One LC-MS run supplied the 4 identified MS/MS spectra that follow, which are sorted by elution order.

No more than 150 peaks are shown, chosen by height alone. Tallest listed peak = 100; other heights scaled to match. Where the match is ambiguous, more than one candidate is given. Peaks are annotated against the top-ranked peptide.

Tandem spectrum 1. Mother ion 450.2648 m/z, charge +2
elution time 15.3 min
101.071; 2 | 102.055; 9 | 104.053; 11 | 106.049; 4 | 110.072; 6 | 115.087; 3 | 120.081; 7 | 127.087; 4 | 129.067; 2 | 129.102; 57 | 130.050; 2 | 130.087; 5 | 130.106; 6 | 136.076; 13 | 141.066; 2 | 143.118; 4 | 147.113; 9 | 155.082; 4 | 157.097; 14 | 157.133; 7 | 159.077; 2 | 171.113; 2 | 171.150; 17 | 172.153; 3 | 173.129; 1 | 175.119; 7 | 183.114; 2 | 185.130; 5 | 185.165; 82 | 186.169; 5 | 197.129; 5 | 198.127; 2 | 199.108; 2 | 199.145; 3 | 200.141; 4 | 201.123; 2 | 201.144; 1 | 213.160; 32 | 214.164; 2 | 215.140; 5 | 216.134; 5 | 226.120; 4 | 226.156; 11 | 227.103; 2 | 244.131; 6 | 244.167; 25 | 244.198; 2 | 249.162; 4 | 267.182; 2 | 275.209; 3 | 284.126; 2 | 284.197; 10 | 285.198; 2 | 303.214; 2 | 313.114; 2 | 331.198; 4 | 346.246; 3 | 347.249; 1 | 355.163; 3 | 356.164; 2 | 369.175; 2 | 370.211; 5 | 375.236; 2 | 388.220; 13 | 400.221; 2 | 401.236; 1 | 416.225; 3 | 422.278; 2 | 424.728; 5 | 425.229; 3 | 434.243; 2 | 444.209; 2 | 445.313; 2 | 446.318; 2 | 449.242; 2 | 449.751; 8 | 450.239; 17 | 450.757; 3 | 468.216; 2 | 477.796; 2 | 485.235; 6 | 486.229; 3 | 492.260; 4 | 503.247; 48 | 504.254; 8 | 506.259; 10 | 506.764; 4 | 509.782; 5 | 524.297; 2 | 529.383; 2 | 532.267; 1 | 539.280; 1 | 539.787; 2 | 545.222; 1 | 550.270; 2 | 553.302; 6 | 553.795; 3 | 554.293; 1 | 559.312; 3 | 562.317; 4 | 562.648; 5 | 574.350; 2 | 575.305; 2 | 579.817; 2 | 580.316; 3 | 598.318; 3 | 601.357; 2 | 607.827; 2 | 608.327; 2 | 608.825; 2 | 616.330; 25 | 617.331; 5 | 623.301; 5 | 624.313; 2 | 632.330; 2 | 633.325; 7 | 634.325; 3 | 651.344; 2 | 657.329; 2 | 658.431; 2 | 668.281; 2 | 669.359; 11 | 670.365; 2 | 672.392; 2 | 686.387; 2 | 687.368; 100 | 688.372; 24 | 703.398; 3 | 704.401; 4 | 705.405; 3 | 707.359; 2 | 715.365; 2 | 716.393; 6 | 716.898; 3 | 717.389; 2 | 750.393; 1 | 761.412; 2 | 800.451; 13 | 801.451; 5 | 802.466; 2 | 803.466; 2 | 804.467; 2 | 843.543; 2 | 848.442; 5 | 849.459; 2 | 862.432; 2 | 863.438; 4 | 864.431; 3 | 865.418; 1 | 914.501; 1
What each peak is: 147.113 y1, 244.167 y2, 331.198 y3, 388.220 y4, 503.247 y5, 616.330 y6, 687.368 y7, 800.451 y8, 213.160 b2, 284.197 b3, 129.102 y1-H2O, 130.087 y1-NH3, 226.156 y2-H2O, 370.211 y4-H2O, 485.235 y5-H2O, 598.318 y6-H2O, 669.359 y7-H2O, 185.165 a2, 157.133 IA-CO internal, 185.130 IA internal, 130.106 y1-H2O M+1, 186.169 a2 M+1, 214.164 b2 M+1, 285.198 b3 M+1, 504.254 y5 M+1, 617.331 y6 M+1, 670.365 y7-H2O M+1, 688.372 y7 M+1, 801.451 y8 M+1
Leading candidate: VIAIN[Deamidated]GSPK
Probability: 99%
PTMs: deamidation on N5; Calculated monoisotopic mass: 898.5124 Da; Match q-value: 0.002; From protein: Iron-sulfur flavoprotein-related (MMP0500, Q6LZX3); Protein positions: 3-11; Taxon: Methanococcus maripaludis

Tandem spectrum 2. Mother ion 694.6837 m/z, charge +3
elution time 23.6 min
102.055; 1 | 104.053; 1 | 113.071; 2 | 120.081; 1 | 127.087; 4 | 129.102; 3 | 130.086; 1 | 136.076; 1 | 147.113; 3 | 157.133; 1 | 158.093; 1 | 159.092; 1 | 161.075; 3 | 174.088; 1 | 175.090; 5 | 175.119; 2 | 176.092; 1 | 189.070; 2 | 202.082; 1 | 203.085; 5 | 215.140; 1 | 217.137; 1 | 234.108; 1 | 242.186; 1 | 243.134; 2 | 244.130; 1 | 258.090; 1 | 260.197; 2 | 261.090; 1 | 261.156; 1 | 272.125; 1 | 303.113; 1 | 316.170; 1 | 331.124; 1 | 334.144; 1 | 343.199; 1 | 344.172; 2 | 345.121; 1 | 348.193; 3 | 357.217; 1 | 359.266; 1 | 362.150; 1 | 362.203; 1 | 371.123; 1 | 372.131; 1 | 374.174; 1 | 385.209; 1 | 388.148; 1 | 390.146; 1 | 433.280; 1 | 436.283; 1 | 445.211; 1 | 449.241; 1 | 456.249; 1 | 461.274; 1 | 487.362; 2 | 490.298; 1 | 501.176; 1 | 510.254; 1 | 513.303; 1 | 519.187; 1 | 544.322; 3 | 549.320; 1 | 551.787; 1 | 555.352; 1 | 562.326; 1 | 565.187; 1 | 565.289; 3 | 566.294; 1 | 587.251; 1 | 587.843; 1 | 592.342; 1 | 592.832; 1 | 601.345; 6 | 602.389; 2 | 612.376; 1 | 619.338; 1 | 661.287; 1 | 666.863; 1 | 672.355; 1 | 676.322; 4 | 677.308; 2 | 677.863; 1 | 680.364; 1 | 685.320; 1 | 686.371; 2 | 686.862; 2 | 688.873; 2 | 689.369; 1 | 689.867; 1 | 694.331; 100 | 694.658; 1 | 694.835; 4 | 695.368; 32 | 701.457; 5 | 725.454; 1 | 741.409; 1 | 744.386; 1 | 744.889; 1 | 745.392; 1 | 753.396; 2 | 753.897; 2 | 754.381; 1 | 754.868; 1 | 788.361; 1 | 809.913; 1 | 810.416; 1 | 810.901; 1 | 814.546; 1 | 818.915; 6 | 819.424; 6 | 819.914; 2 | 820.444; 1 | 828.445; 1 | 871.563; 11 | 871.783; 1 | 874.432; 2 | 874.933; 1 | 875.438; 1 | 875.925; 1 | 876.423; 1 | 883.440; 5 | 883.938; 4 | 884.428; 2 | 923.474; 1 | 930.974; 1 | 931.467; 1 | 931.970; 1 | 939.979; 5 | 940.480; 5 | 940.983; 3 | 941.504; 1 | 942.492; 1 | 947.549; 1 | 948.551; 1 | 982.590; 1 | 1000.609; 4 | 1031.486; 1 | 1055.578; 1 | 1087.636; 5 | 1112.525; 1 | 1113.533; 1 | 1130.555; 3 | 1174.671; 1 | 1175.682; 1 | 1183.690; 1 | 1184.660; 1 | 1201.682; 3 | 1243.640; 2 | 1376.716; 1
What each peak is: 147.113 y1, 261.156 y2, 362.203 y3, 490.298 y4, 619.338 y5, 947.549 y8, 1174.671 y10, 587.843 y10 2+, 688.873 y12 2+, 753.396 y13 2+, 818.915 y14 2+, 883.440 y15 2+, 939.979 y16 2+, 203.085 b2, 316.170 b3, 445.211 b4, 129.102 y1-H2O, 130.086 y1-NH3, 244.130 y2-NH3, 680.364 y12-NH3 2+, 744.386 y13-H2O 2+, 744.889 y13-NH3 2+, 809.913 y14-H2O 2+, 874.432 y15-H2O 2+, 930.974 y16-H2O 2+, 175.090 a2, 374.174 MLE internal, 102.055 imm E, 104.053 imm M, 176.092 a2 M+1, 689.369 y12 2+ M+1, 689.867 y12 2+ M+2, 745.392 y13-NH3 2+ M+1, 753.897 y13 2+ M+1, 810.416 y14-H2O 2+ M+1, 819.424 y14 2+ M+1, 874.933 y15-H2O 2+ M+1, 875.438 y15-H2O 2+ M+2, 883.938 y15 2+ M+1, 940.480 y16 2+ M+1, 940.983 y16 2+ M+2, 948.551 y8 M+1, 1175.682 y10 M+1
Leading candidate: AMLEMESDNLKSIEKTNK with an M+1 precursor
Probability: 99%
PTMs: none; Calculated monoisotopic mass: 2080.0180 Da; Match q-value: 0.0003; From protein: Glyceraldehyde-3-phosphate dehydrogenase (gap, Q6M0E6); Protein positions: 317-334; Taxon: Methanococcus maripaludis

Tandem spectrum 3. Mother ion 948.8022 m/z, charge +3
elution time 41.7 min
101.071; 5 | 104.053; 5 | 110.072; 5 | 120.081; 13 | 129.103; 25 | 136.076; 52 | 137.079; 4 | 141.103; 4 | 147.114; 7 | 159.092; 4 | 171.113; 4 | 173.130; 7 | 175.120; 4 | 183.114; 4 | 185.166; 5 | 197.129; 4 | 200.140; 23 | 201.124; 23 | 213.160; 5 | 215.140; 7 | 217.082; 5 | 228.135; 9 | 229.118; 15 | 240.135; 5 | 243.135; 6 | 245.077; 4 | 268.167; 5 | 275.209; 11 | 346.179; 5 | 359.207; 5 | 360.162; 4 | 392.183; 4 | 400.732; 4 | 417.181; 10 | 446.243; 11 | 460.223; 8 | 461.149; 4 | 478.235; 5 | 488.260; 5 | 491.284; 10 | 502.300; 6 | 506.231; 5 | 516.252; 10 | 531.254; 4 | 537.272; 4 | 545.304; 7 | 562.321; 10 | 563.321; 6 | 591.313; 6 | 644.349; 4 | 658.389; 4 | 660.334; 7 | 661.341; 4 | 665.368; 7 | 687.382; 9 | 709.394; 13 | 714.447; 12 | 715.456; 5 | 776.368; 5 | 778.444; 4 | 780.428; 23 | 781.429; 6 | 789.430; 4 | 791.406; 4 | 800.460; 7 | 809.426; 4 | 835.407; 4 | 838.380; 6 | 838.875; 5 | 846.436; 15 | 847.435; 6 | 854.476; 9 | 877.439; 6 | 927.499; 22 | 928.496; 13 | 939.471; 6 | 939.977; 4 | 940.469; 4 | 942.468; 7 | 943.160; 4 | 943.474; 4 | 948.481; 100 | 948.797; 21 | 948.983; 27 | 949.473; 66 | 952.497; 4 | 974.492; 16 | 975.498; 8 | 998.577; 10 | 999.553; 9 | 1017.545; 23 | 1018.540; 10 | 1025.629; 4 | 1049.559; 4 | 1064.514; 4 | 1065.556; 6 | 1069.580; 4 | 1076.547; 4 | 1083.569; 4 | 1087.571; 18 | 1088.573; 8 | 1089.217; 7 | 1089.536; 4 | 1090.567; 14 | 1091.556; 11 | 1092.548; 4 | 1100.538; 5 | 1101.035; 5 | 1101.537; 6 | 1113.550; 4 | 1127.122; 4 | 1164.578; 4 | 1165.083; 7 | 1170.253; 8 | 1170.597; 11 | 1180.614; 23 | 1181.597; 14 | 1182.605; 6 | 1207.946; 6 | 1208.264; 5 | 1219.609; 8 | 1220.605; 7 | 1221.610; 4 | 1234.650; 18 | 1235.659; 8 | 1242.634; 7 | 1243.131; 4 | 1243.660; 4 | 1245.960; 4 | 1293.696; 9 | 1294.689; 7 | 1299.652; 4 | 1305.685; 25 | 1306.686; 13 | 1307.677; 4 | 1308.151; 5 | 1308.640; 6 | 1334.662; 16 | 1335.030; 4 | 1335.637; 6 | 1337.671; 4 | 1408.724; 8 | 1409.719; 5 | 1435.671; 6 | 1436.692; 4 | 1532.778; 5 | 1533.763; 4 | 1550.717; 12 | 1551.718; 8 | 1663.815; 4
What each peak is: 147.114 y1, 275.209 y2, 491.284 y4, 562.321 y5, 709.394 y6, 780.428 y7, 927.499 y8, 1090.567 y9, 1219.609 y10, 1435.671 y12, 1550.717 y13, 1663.815 y14, 1100.538 y18 2+, 1164.578 y19 2+, 1242.634 y21 2+, 1308.151 y22 2+, 229.118 b2, 360.162 b3, 417.181 b4, 516.252 b5, 644.349 b6, 854.476 b8, 1017.545 b9, 1180.614 b10, 1293.696 b11, 1408.724 b12, 877.439 b15 2+, 129.103 y1-H2O, 545.304 y5-NH3, 537.272 y9-NH3 2+, 1299.652 y22-NH3 2+, 999.553 b9-H2O, 201.124 a2, 488.260 a5, 942.468 parent-H2O 3+, 217.082 DT internal, 245.077 DE internal, 392.183 YID internal, 104.053 imm M, 120.081 imm F, 136.076 imm Y, 137.079 imm Y M+1, 563.321 y5 M+1, 781.429 y7 M+1, 928.496 y8 M+1, 1018.540 b9 M+1, 1101.035 y18 2+ M+1, 1101.537 y18 2+ M+2, 1165.083 y19 2+ M+1, 1220.605 y10 M+1, 1221.610 y10 M+2, 1243.131 y21 2+ M+1, 1294.689 b11 M+1, 1409.719 b12 M+1, 1551.718 y13 M+1
Leading candidate: DLMGVKPLYYIDTDEYFAFASEKK with an M+1 precursor
Probability: 99%
PTMs: none; Calculated monoisotopic mass: 2842.3775 Da; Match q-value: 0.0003; From protein: Putative asparagine synthetase [glutamine-hydrolyzing] (asnB, Q6LYS0); Protein positions: 160-183; Taxon: Methanococcus maripaludis

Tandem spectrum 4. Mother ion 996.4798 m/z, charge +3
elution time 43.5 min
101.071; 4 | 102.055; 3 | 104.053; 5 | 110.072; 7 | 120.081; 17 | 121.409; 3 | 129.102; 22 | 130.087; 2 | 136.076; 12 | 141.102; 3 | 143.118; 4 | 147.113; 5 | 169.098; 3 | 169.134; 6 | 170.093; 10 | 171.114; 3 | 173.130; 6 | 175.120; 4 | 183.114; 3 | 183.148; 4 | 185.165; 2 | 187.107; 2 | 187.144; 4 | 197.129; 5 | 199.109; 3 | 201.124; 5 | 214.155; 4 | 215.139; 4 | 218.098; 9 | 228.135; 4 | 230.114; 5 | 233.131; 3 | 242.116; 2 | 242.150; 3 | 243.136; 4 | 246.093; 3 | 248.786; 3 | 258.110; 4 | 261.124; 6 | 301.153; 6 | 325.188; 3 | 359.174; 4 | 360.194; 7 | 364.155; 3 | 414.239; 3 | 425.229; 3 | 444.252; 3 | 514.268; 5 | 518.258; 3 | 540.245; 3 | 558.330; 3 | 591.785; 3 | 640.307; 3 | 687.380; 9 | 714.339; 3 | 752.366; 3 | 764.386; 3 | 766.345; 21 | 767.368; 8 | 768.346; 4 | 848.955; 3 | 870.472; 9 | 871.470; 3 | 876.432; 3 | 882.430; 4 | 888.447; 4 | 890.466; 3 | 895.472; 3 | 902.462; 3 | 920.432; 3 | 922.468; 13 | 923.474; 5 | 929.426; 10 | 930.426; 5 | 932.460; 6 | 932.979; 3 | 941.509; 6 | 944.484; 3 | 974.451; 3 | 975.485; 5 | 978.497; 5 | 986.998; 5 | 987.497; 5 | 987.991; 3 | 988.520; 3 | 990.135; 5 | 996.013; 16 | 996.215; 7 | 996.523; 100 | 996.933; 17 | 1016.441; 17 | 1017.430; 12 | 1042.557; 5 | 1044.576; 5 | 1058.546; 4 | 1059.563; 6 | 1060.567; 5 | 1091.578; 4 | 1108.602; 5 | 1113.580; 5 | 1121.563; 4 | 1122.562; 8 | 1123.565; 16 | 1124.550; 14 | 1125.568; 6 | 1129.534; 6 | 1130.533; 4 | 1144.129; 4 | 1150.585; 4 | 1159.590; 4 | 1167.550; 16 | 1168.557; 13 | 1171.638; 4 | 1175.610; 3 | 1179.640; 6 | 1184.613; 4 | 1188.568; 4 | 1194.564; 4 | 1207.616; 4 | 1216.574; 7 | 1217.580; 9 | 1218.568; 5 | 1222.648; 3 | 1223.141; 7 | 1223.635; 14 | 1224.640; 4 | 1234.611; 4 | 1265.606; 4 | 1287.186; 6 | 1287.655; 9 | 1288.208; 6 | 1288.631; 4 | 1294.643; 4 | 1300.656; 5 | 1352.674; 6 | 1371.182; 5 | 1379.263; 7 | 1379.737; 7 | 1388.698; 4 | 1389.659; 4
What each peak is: 147.113 y1, 425.229 y3, 540.245 y4, 766.345 y6, 1016.441 y8, 1129.534 y9, 1216.574 y10, 246.093 b2, 1167.550 b11, 714.339 b13 2+, 129.102 y1-H2O, 130.087 y1-NH3, 261.124 y2-NH3, 876.432 b17-H2O 2+, 920.432 b18-NH3 2+, 218.098 a2, 990.135 parent-NH3 3+, 360.194 PYV internal, 102.055 imm E, 104.053 imm M, 110.072 imm H, 120.081 imm F, 136.076 imm Y, 1130.533 y9 M+1, 1168.557 b11 M+1, 1217.580 y10 M+1
Leading candidate: NMPMIMAAHGIPYVATASISYPEDFMK with an M+2 precursor
Probability: 90%
PTMs: none; Calculated monoisotopic mass: 2984.3945 Da; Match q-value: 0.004; From protein: Pyruvate oxidoreductase (Synthase) subunit beta (porB, Q6LX48); Protein positions: 172-198; Taxon: Methanococcus maripaludis

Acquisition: Species listed for the study: Nitratidesulfovibrio vulgaris str. Hildenborough and Methanococcus maripaludis S2. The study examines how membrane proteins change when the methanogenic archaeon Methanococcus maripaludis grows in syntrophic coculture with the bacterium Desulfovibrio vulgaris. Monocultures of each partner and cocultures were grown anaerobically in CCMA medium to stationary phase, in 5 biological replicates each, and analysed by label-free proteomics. Conditions of this sample: treatment: monoculture; material: whole cells; medium: CCMA medium, anaerobic, 37 °C; time: stationary phase. Cleaved with trypsin. Precursors were fragmented using HCD; instrument: Orbitrap Exploris 480.